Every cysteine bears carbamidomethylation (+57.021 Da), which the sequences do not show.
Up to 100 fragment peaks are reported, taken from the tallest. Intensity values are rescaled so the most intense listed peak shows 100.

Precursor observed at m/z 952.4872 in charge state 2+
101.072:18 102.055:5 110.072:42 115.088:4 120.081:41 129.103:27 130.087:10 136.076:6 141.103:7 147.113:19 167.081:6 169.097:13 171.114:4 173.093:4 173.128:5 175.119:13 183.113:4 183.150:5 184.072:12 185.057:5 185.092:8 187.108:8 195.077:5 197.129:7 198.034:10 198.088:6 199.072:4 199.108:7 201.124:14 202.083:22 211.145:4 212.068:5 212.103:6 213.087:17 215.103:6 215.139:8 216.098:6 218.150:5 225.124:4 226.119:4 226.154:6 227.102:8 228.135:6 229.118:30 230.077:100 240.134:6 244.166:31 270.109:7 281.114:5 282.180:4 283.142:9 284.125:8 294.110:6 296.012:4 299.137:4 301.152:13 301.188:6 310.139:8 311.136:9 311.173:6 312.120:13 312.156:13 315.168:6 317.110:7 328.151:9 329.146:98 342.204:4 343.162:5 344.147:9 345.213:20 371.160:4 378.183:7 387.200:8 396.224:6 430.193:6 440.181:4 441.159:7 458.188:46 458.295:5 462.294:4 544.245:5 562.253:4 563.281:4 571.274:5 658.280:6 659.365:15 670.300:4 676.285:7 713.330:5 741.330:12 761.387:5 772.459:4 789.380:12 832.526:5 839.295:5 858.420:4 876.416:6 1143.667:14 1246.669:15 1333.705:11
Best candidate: NDVEISPETFSNIITPK
Match probability: 0.99
Modifications: none
Molecular formula: C84H134N20O30
Calculated mass: 1902.9575 Da
Precursor mass error: +1.2 ppm
Backbone bonds with an ion: 10 of 16
Protein: Bifunctional purine biosynthesis protein (ad-5, Q7SDI1)
Location: 391-407
Protein's organism: Neurospora crassa
Order not shown by the fragments: N1-D2, P7-F10, S11-I13
Peak identities:
immonium E 102.055
immonium F 120.081
y1-H2O+ 129.103
y1-NH3+ 130.087
y1+ 147.113
int SP-H2O 167.081
int TP-CO 171.114
int IS-CO 173.128
int IS-H2O 183.113
int SP 185.092
int DV-CO 187.108
int IT-H2O 197.129
int TP 199.108
int IS 201.124
a2+ 202.083
b2-H2O+ 212.068
int DV 215.103
int IT 215.139
y2-H2O+ 226.154
int PE 227.102
int NI 228.135
int VE 229.118
b2+ 230.077
y2+ 244.166
a3+ 301.152
int PET-H2O 310.139
b3-H2O+ 311.136
b3-NH3+ 312.120
int SNI 315.168
int PET 328.151
b3+ 329.146
int VEI 342.204
int DVE 344.147
y3+ 345.213
a4+ 430.193
b4-H2O+ 440.181
b4-NH3+ 441.159
b4+ 458.188
y4+ 458.295
int PETFS 562.253
b5+ 571.274
y7+ 772.459
y11+ 1246.669
y12+ 1333.705

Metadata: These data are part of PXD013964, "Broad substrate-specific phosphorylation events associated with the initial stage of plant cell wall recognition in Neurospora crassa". The origin of the sample is Neurospora crassa. Recorded for this sample: strain: FGSC 2489; genotype: wild type; medium: Vogel's salts, pre-grown on 2% sucrose; treatment: glucomannodextrins; dose: 2 mM; time: 2 minute; extract: IMAC phosphopeptide enrichment. Protease used: trypsin. For these measurements the instrument was Q Exactive.